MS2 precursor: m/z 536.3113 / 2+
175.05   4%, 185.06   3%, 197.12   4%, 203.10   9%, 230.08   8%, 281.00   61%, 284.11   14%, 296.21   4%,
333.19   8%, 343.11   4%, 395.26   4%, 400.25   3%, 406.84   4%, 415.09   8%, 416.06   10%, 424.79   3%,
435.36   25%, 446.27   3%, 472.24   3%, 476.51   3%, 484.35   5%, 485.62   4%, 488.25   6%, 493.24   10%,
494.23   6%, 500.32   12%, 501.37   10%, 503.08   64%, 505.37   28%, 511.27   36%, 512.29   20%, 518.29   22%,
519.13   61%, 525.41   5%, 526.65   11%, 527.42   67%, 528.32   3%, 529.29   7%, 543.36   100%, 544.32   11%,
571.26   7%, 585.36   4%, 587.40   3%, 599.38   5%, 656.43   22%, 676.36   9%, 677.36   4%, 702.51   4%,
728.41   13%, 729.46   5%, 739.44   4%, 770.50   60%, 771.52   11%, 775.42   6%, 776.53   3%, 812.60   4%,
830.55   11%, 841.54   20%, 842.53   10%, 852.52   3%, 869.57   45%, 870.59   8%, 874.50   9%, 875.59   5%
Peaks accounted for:
333.19 → y(3)
446.27 → y(4)
543.36 → y(5)
656.43 → y(6)
770.50 → y(7)
869.57 → y(8)
435.36 → y(8)++
203.10 → b(2)
529.29 → b(5)
739.44 → b(7)
525.41 → y(5)-H2O
852.52 → y(8)-NH3
185.06 → b(2)-H2O
284.11 → b(3)-H2O
511.27 → b(5)-H2O
527.42 → parent-H2O++
544.32 → y(5) 13C
771.52 → y(7) 13C
870.59 → y(8) 13C
Peptide: TTVNLPIGTR [confident, 99%]
PTMs: none
Precursor error: -0.3 ppm
Matched intensity: 47%
Cleavages seen: 6 of 9
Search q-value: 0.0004
Measured neutral mass: 1070.608 Da
Order not fixed by the main ion series: G8-R10

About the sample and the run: Recorded for this sample: run type: fraction series; organism: Methanosaeta and Candidatus Velamenicoccus archaeovorus (enrichment culture); material: cells; medium: methanogenic medium with limonene as carbon source; extract: 10 000 S pellet (10kS cells); fraction: gel slice 01. Enzyme: trypsin. Acquisition: CID on LTQ Orbitrap Velos. Fragment masses are of low resolution, good to about 0.5 m/z.